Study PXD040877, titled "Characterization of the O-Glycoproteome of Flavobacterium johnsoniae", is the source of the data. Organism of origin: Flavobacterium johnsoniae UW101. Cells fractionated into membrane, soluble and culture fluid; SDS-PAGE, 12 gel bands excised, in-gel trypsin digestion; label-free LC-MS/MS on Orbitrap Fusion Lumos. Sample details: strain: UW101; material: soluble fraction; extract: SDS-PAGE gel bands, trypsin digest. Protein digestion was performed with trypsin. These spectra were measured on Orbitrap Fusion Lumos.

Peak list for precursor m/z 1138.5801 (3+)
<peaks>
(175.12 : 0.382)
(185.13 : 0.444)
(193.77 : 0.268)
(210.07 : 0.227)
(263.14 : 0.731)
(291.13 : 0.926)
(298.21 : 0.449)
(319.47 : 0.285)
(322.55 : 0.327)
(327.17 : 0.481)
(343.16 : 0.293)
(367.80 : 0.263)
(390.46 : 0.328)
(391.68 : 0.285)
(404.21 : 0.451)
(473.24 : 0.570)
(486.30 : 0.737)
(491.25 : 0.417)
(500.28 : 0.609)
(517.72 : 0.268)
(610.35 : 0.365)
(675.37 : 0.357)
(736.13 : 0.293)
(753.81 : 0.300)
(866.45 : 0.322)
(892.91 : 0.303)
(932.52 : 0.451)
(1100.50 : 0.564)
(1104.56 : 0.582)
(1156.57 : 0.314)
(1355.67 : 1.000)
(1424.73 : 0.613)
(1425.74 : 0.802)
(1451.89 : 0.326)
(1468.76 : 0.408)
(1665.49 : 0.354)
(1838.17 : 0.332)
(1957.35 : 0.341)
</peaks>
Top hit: [Delta:H(2)C(2)]-TYLSLALDKPANDISAM[Oxidation]VIGGHGDTTMIPLTR
ID confidence: long shot
Competing matches: -
Observed mass: 3412.718 Da
Peaks accounted for:
175.12  y1
486.30  y4
932.52  y8
1104.56  y10
1355.67  y13
1468.76  y14
291.13  b2
404.21  b3
491.25  b4
675.37  b6
473.24  b4-H2O
263.14  a2
185.13  int. LA
298.21  int. LAL
343.16  int. NDI